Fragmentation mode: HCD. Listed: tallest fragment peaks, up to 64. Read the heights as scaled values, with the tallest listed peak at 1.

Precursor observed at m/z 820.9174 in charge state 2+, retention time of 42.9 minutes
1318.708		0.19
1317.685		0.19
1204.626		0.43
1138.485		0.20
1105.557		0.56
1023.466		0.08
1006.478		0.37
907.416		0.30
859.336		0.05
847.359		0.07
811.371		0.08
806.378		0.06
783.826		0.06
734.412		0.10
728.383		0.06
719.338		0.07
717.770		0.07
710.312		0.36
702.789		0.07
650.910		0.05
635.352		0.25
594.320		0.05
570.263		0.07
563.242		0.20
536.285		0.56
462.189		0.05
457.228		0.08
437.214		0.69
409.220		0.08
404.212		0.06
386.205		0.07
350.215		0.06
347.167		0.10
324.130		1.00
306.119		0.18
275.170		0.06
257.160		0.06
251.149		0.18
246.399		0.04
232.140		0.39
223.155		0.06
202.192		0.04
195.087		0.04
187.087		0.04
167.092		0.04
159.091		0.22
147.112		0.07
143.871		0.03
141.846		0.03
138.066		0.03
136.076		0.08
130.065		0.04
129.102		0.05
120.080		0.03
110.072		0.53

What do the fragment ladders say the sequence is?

Precursor m/z 820.9174, charge 2+, neutral mass 1639.820 Da.

y-ion ladder, read starting at the C-terminus, from H2O plus a proton (19.018):
y1 147.112: +128.094 = K
y2 275.170: +128.058 = Q
y3 404.212: +129.042 = E
y5 719.338: +315.126 = a gap that could be E + W
y6 806.378: +87.040 = S
y7 907.416: +101.038 = T
y8 1006.478: +99.062 = V
y9 1105.557: +99.079 = V
y10 1204.626: +99.069 = V
MH+ - last y ion: 436.20 = an unresolved gap

b ions, from the N-terminus, starting at a proton (1.007):
b? 324.130: +323.123 = a gap that could be H + W
b? 437.214: +113.084 = L/I
b? 536.285: +99.071 = V
b? 635.352: +99.067 = V
b? 734.412: +99.060 = V

Together the steps give [323.123 Da]LVVVTS[315.126 Da]EQK, with each open stretch written as its mass. Mass does not tell L from I, so L stands for either.

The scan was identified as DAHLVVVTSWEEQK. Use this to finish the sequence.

323.123 = DAH (calculated 323.123)
315.126 = WE (calculated 315.122)
The peptide's calculated mass is 1639.821 Da.

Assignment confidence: very high
Marked peaks: b3 at 324.130; b4 at 437.214; b5 at 536.285; y9 at 1105.557; imm. H at 110.072; y10 at 1204.626; y8 at 1006.478; y7 at 907.416; b6 at 635.352; imm. W at 159.091; y11 at 1317.685; HL internal at 251.149; b3-H2O at 306.119; b7 at 734.412; a4 at 409.220; y5 at 719.338; y3-H2O at 386.205; y1 at 147.112; y3 at 404.212; y2-H2O at 257.160; HL-CO internal at 223.155; y2 at 275.170; y6 at 806.378; y1-H2O at 129.102